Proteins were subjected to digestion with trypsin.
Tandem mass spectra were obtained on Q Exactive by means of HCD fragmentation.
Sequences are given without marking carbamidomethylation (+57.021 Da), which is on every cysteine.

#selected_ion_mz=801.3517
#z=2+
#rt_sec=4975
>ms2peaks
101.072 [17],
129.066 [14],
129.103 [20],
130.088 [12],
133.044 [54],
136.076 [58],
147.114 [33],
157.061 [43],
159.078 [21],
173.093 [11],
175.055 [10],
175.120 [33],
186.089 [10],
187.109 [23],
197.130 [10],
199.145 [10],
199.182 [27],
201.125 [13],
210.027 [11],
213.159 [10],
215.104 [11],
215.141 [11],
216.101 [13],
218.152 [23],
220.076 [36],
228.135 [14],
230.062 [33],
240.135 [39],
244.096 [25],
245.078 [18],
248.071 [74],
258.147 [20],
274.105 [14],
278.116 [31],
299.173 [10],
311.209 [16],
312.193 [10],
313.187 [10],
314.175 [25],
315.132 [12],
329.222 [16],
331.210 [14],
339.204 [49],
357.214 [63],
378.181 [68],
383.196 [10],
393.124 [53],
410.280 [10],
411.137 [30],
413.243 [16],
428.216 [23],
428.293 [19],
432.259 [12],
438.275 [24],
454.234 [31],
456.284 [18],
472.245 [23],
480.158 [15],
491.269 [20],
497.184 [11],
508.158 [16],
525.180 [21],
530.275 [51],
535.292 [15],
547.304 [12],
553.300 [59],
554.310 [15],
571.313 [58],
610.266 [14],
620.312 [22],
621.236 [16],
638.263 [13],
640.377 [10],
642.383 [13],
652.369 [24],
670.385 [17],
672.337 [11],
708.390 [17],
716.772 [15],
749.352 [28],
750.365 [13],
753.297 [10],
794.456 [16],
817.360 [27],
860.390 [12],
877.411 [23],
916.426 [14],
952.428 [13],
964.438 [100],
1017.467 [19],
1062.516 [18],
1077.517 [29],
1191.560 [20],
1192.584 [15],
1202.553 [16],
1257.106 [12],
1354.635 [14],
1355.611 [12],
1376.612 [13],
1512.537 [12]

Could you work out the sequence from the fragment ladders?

Precursor m/z = 801.3517, charge = 2+, neutral mass = 1600.689 Da.

Starting from water plus a proton (19.018), the y series reads from the C-terminus:
y1 147.114: +128.096 = K
y2 218.152: +71.038 = A
y3 378.181: +160.029 = C(+57.02)
y4 491.269: +113.088 = L/I
y5 620.312: +129.043 = E
y6 749.352: +129.040 = E
y7 877.411: +128.059 = Q
y8 964.438: +87.027 = S
y9 1077.517: +113.079 = L/I
y10 1191.560: +114.043 = N
y11 1354.635: +163.075 = Y
Step from the last y ion to MH+: 247.06 = a gap (could be C(+57.02) + S, in either order)

From a start of one proton (1.007), the b ions read from the N-terminal end:
b2 248.071: +247.064 = a gap (could be C(+57.02) + S, in either order)
b3 411.137: +163.066 = Y
b4 525.180: +114.043 = N
b5 638.263: +113.083 = L/I

The steps fix (247.064 Da)YNLSQEELCAK, where a mass stands for residues that they leave open. Read L as L or I.

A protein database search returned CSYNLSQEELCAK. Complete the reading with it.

C(+57.02)S accounts for the 247.064 gap (calc. 247.063).
Whole peptide: calculated 1600.686 Da, measured 1600.689.

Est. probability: 0.99
Fragment ions:
101.072  Imm-Q
129.103  y1-H2O
130.088  y1-NH3
133.044  a1
136.076  Imm-Y
147.114  y1
201.125  y2-NH3
218.152  y2
220.076  a2
230.062  b2-H2O
248.071  b2
378.181  y3
393.124  b3-H2O
411.137  b3
491.269  y4
497.184  a4
508.158  b4-NH3
525.180  b4
610.266  a5
620.312  y5
621.236  b5-NH3
638.263  b5
749.352  y6
860.390  y7-NH3
877.411  y7
964.438  y8
1077.517  y9
1191.560  y10
1354.635  y11